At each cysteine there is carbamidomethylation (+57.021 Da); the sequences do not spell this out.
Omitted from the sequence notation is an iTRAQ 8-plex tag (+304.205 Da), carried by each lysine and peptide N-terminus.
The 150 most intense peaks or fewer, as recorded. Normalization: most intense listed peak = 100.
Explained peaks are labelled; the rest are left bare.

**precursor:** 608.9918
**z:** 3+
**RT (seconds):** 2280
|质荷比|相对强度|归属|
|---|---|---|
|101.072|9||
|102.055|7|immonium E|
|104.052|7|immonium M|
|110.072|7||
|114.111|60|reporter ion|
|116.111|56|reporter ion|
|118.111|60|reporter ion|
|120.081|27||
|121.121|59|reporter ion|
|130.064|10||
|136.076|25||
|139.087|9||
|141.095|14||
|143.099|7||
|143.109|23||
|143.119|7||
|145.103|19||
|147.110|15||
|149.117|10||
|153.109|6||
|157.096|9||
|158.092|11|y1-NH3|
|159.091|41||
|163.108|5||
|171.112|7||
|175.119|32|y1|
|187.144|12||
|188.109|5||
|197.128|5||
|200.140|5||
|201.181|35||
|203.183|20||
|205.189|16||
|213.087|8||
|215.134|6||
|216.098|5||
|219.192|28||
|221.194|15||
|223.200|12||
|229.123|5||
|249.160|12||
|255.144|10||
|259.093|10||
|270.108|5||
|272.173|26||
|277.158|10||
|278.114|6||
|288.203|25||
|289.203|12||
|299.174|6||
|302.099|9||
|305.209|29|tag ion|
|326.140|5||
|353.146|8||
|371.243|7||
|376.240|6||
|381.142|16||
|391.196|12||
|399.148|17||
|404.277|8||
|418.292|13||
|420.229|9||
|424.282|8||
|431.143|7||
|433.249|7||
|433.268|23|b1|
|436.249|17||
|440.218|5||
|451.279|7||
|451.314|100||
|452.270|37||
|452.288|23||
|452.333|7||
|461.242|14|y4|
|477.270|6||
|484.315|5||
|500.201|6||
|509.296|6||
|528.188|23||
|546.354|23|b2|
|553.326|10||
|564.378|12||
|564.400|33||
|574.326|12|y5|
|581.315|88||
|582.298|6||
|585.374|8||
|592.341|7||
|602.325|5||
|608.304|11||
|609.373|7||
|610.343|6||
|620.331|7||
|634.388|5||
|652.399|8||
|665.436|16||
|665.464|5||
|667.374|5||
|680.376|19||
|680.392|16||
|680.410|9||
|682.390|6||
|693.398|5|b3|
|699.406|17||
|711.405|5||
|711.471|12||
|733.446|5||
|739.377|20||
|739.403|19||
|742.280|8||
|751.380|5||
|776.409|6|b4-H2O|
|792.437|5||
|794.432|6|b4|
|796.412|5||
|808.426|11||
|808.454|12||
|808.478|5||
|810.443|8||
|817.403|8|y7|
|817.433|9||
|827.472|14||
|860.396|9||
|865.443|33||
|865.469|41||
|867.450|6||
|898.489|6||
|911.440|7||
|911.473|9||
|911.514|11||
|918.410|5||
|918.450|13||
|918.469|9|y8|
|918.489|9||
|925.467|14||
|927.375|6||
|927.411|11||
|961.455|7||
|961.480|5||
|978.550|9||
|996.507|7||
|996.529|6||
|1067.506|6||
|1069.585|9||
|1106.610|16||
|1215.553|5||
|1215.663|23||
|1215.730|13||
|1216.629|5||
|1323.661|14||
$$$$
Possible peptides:
  QLM(ox)TLTNELSQAR, probability 90%
Mods: oxidation on M3; Share of listed intensity explained: 20%; Backbone bonds with an ion: 9 of 12; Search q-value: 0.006; From protein: FERM domain-containing protein (EZR, A0ABI7YBG6); Organism: Felis catus; Measured neutral mass: 1823.954 Da; Stretches of unproven order: N7-E8, S10-A12

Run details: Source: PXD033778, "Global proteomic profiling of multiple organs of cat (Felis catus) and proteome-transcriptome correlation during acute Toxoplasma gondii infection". Biological source: Felis catus. The sample: time: 7 days post-infection. The digesting enzyme was trypsin. The instrument in this experiment was TripleTOF 5600.